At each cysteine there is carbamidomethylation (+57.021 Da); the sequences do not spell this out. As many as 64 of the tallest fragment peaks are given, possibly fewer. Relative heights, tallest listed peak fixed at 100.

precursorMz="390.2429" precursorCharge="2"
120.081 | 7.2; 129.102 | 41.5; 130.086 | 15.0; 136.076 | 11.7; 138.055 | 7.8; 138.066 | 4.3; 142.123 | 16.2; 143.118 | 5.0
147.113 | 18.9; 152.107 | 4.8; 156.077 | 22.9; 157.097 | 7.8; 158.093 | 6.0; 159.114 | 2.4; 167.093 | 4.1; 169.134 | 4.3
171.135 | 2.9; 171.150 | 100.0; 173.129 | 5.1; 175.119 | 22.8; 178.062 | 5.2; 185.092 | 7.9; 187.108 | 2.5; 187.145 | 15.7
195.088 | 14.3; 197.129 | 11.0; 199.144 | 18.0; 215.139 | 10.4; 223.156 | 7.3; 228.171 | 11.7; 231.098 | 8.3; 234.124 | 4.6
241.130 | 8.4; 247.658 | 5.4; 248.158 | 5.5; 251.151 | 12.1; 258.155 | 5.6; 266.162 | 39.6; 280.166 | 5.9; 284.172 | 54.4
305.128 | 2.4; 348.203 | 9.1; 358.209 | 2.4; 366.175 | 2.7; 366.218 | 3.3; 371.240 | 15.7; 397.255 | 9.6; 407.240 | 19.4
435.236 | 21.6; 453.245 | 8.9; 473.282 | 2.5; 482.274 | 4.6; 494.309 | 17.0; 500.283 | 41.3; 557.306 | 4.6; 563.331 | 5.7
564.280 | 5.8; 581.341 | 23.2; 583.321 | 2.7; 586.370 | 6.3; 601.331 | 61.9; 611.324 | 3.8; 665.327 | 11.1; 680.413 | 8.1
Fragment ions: y1 at 147.113, y2 at 284.172, y3 at 397.255, y4 at 494.309, y4++ at 247.658, y5 at 581.341, y6 at 680.413, b2 at 199.144, y1-H2O at 129.102, y1-NH3 at 130.086, y2-H2O at 266.162, y5-H2O at 563.331, a2 at 171.150, int PLH at 348.203, int SPLH at 435.236
Plausible peptides:
- VVSPLHK [high]
PTMs: none
Chemical formula: C36H62N10O9
Error: +1.4 ppm
Explained intensity: 45%
Backbone bonds with an ion: 6 of 6
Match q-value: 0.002
Precursor neutral mass: 778.471 Da

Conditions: The proteins underwent trypsin digestion. Instrument and fragmentation method: Q Exactive, HCD.